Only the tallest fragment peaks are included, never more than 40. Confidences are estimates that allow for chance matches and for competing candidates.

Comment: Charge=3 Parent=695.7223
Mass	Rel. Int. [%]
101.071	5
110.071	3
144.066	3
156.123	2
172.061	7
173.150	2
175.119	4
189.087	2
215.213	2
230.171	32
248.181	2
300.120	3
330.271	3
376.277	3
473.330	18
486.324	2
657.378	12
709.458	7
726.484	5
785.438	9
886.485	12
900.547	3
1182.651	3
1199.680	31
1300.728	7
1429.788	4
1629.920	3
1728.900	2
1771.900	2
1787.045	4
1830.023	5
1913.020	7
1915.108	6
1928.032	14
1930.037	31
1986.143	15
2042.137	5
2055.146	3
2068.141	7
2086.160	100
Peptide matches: {"(tmt)-AQK(succ)QTPMASSPRPK(tmt)": 0.85}
Molecular formula: C84[13C]8H155N23[15N]2O27S
Explained intensity: 37%
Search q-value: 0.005
Protein: Heterochromatin protein 1-binding protein 3 (HP1BP3, Q5SSJ5)
Protein positions: 147-160
Species: Homo sapiens
Observed mass: 2084.145 Da
Ion assignments: 101.07 Imm-Q | 230.17 intact tag | 376.28 y1 | 473.33 y2 | 657.38 b3 | 709.46 y4-NH3 | 726.48 y4 | 785.44 b4 | 886.49 b5 | 900.55 y6 | 1182.65 y9-NH3 | 1199.68 y9 | 1300.73 y10

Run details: The sample was sourced from Homo sapiens. The sample: strain: iPSC line with NKX2-1 GFP and SFTPC tdTomato reporters; material: iPSC-derived alveolar epithelial type 2 cells; genotype: doxycycline-inducible KRAS G12D in AAVS1; extract: whole proteome; tmt mix: doxycycline vs vehicle. The digest was prepared with trypsin. The spectra were recorded on Q Exactive HF-X. Multiply charged fragments may be listed at their singly charged m/z, since the data were charge-deconvoluted.